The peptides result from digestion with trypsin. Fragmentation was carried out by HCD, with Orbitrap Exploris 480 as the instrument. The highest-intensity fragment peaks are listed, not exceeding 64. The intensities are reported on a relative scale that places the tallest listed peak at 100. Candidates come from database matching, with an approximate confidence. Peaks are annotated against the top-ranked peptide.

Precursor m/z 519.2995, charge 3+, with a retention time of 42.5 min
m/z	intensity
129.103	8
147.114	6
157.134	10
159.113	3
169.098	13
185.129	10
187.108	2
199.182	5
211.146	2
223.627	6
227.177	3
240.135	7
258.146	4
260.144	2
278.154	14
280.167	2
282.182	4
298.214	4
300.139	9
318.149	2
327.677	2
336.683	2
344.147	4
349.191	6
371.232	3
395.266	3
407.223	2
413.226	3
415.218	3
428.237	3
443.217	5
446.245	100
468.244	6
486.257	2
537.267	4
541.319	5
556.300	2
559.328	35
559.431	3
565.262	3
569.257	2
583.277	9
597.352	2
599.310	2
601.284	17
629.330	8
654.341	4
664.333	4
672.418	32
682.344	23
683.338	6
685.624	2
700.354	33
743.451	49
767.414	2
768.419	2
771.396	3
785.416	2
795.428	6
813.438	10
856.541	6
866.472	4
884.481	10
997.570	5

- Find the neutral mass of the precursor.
  1554.877 Da, calculated as (m/z − 1.00728) × 3.

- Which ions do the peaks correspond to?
  129.103 (y1-H2O); 147.114 (y1); 157.134 (internal-LA-CO); 169.098 (internal-PA); 185.129 (internal-LA); 199.182 (internal-LL-CO); 211.146 (internal-LP); 223.627 (y4++); 227.177 (internal-LL); 240.135 (b2-H2O); 258.146 (b2); 260.144 (y2-H2O); 278.154 (y2); 280.167 (y5++); 282.182 (internal-LPA); 298.214 (internal-LAL); 300.139 (internal-PAM); 344.147 (internal-LDD); 349.191 (y3); 371.232 (b3); 395.266 (internal-ALLP); 407.223 (b7++); 413.226 (internal-LPAM); 428.237 (y4-H2O); 443.217 (internal-LDDV); 446.245 (y4); 468.244 (b4-H2O); 486.257 (b4); 559.328 (y5); 583.277 (b5-H2O); 601.284 (b5); 672.418 (y6); 682.344 (b6-H2O); 700.354 (b6); 743.451 (y7); 795.428 (b7-H2O); 813.438 (b7); 856.541 (y8); 866.472 (b8-H2O); 884.481 (b8); 997.570 (b9)

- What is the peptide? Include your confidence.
  EKLDDVLALLPAMK
Reliability: 99%

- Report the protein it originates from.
  ATP phosphoribosyltransferase (hisG, A0A6N7ITV0, Desulfofundulus thermobenzoicus), residues 227 to 240.

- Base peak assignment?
  Ion y4 is the peak at m/z 446.245: the last 4 residues (PAMK), charge 1+.

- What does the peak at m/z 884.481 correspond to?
  m/z 884.481 is assigned as b8, that is, the first 8 residues (EKLDDVLA), charge 1+.

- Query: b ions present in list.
  b2, b3, b4, b5, b6, b7, b8 and b9.